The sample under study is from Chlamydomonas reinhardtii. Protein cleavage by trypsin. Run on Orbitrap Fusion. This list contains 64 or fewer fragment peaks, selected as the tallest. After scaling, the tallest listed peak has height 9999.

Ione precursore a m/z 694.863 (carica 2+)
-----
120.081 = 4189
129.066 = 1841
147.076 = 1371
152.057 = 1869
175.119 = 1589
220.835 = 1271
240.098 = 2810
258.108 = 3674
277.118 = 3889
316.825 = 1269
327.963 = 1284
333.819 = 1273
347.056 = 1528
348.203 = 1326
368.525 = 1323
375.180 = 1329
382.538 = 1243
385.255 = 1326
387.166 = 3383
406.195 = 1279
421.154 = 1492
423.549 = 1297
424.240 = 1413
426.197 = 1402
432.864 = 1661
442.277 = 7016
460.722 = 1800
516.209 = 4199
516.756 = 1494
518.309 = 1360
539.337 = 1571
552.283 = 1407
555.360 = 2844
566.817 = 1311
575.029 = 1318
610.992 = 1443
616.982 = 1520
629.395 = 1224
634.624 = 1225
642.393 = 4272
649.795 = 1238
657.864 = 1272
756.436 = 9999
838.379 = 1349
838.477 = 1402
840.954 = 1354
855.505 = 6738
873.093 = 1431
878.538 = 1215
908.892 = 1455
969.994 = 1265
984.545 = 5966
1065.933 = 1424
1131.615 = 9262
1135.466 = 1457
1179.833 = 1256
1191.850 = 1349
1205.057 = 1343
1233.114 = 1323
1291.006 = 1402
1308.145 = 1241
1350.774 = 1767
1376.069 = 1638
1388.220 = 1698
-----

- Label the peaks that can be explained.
  120.08 -> imm(F), 175.12 -> y1, 240.10 -> b2-H2O, 258.11 -> b2, 277.12 -> internal FE, 385.26 -> y3, 387.17 -> b3-H2O, 442.28 -> y4, 516.21 -> b4-H2O, 555.36 -> y5, 642.39 -> y6, 756.44 -> y7, 838.48 -> y8-NH3, 855.51 -> y8, 984.55 -> y9, 1131.62 -> y10

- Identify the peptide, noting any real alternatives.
  1. EQFEVNSLGPLR (99%)

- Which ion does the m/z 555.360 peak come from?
  The ion y5 gives the peak at m/z 555.360; it corresponds to the last 5 residues (LGPLR), charge 1+.

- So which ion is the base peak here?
  m/z: 756.436 | Ion: y7 | Description: the last 7 residues (NSLGPLR), charge 1+

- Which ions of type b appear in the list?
  b2.

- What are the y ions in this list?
  y1, y3, y4, y5, y6, y7, y8, y9 and y10.